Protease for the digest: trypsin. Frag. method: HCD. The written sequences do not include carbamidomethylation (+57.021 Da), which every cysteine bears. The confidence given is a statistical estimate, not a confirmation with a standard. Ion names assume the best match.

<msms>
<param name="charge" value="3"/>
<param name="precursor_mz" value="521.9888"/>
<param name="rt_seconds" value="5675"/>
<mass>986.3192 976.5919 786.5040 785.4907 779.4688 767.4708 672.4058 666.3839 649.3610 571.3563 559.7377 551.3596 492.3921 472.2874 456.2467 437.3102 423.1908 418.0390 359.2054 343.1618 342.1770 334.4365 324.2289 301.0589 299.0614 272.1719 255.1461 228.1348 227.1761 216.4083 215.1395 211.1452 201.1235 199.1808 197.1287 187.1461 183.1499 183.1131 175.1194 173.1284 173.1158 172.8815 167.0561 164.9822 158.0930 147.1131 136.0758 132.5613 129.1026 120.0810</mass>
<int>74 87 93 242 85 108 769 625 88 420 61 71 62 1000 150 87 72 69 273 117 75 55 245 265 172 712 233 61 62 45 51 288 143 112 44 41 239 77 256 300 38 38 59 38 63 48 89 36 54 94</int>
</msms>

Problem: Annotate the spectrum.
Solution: 175.1194: y(1) +R, 272.1719: y(2) +P, 359.2054: y(3) +S, 472.2874: y(4) +L, 571.3563: y(5) +V, 672.4058: y(6) +T, 785.4907: y(7) +L, 211.1452: b(2) +PL, 324.2289: b(3) +L, 437.3102: b(4) +L, 551.3596: b(5) +N, 666.3839: b(6) +D, 779.4688: b(7) +L, 158.0930: y(1)-NH3, 255.1461: y(2)-NH3, 342.1770: y(3)-NH3, 228.1348: y(4)-NH3(2+), 767.4708: y(7)-H2O, 649.3610: b(6)-NH3, 183.1499: a(2), 173.1284: int(TV-CO), 183.1131: int(TV-H2O), 187.1461: int(LT-CO), 197.1287: int(LT-H2O), 199.1808: int(LL-CO), 201.1235: int(TV), 215.1395: int(LT), 227.1761: int(LL), 343.1618: int(LND), 456.2467: int(LLND)

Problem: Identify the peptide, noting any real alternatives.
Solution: PLLLNDLLTVLSPR (99%)

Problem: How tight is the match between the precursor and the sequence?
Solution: Expected m/z 521.9871; deviation +3.2 ppm.

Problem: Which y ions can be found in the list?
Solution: y1, y2, y3, y4, y5, y6 and y7.